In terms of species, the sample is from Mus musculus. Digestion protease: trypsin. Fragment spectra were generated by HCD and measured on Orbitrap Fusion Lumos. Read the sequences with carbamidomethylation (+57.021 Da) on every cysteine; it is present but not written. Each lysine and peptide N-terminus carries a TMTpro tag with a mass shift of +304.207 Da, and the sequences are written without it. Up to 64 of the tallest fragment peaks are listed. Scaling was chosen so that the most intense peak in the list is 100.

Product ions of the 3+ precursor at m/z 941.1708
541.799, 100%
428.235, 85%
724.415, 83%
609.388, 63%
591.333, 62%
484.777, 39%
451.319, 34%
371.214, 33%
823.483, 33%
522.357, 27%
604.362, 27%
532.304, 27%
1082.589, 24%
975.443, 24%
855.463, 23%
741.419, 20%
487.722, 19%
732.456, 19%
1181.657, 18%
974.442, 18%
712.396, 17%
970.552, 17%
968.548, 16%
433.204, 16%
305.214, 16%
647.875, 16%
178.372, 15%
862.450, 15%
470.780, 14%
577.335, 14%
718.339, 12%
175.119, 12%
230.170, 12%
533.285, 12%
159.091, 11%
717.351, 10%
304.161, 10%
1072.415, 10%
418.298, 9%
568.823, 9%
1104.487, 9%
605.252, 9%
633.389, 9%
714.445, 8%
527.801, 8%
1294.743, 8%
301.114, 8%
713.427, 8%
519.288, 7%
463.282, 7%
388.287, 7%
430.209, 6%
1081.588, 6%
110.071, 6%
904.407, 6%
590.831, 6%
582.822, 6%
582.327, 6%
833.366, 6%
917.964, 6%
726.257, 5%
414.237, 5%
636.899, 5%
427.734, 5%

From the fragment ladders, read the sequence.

The precursor at m/z 941.1708, charge 3+, has a neutral mass of 2820.491 Da.

For the y series, read from the C-terminus and start from water plus a proton (19.018):
y1 451.319: +432.301 = K(+304.21)
y2 522.357: +71.038 = A
y3 609.388: +87.031 = S
y4 724.415: +115.027 = D
y5 823.483: +99.068 = V
y6 970.552: +147.069 = F
MH+ minus the last y ion: 1850.95 = a gap, left open

b series, reading in from the N-terminus, initial value a proton (1.007):
b1 418.298: +417.291 = L/I with the terminal +304.21
b? 604.362: +186.064 = a gap consistent with W, or A + D, or E + G
b? 741.419: +137.057 = H
b? 855.463: +114.044 = N
b? 968.548: +113.085 = L/I
b? 1082.589: +114.041 = N
b? 1181.657: +99.068 = V
b? 1294.743: +113.086 = L/I

b 1294.743 plus y 970.552 differs from the neutral mass plus two protons by 557.21 = a gap, left open

The steps fix L<gap 186.064>HNLNVL<gap 557.21>FVDSAK, where a mass stands for residues that they leave open. I and L are not distinguished.

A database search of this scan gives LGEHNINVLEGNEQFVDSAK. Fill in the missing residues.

186.064: GE, 186.064 by calculation
557.21: EGNEQ, 557.208 by calculation
Total: 2820.490 Da calculated, 2820.491 Da from the precursor.

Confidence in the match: very high, 99%
Identified fragments:
mz,ion
110.071,immonium H
301.114,EGN internal
305.214,whole tag
371.214,b4^2
418.298,b1
428.235,b5^2
451.319,y1
484.777,b6^2
522.357,y2
533.285,b7-NH3^2
541.799,b7^2
582.327,b8-H2O^2
582.822,b8-NH3^2
591.333,b8^2
604.362,b3
609.388,y3
647.875,b9^2
712.396,b10^2
713.427,a4
724.415,y4
741.419,b4
823.483,y5
855.463,b5
862.450,b13^2
917.964,b14-NH3^2
968.548,b6
970.552,y6
1081.588,y7-NH3
1082.589,b7
1181.657,b8
1294.743,b9